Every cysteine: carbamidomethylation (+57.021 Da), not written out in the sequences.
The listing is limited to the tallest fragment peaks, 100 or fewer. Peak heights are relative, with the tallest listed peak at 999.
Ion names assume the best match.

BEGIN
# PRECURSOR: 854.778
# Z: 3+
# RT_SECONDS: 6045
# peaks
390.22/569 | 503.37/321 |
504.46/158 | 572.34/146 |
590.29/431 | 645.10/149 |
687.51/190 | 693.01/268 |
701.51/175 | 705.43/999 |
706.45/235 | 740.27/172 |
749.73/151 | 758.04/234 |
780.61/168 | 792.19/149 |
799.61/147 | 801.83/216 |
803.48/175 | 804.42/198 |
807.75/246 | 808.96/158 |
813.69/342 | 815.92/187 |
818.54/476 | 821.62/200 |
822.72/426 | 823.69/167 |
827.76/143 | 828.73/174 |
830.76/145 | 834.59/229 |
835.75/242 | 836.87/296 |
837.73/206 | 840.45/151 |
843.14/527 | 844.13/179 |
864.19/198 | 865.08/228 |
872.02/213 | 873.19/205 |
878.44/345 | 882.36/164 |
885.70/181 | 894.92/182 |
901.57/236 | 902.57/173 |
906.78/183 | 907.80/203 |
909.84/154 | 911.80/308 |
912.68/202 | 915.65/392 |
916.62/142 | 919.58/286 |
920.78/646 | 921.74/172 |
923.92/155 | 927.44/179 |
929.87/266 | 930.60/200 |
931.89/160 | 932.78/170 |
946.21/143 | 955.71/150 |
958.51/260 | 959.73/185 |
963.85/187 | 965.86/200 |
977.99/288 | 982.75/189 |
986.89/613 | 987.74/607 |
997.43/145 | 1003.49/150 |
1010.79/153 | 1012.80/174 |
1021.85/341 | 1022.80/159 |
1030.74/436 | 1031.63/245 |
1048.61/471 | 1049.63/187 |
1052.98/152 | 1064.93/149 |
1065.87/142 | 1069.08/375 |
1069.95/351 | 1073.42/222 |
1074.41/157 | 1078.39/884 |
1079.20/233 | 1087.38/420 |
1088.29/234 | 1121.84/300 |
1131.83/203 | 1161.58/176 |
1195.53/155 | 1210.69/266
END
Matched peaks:
  705.43 y6
  986.89 b17^2
  390.22 y3
  818.54 y7
  1048.61 y9
  1030.74 b18^2
  590.29 y5
  822.72 b14^2
  1087.38 b19^2
  503.37 y4
  919.58 y8
  901.57 y8-H2O
  706.45 y6 iso1
  758.04 b13^2
  1049.63 y9 iso1
  1161.58 y10
  701.51 b12^2 or a6
  645.10 b11^2
Shortlist:
  MQRVTITLDDDLLETLDSLSQR: 99%
Chemical formula: C107H184N30O40S
Theoretical neutral mass: 2561.3007 Da
Matched intensity: 27%
Residues whose order the peaks leave open: M1-D11, S20-R22

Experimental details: The protease used was trypsin. Instrument used: LTQ Orbitrap Elite. Fragmentation used: CID. MS2 resolution: low (0.5 m/z tolerance).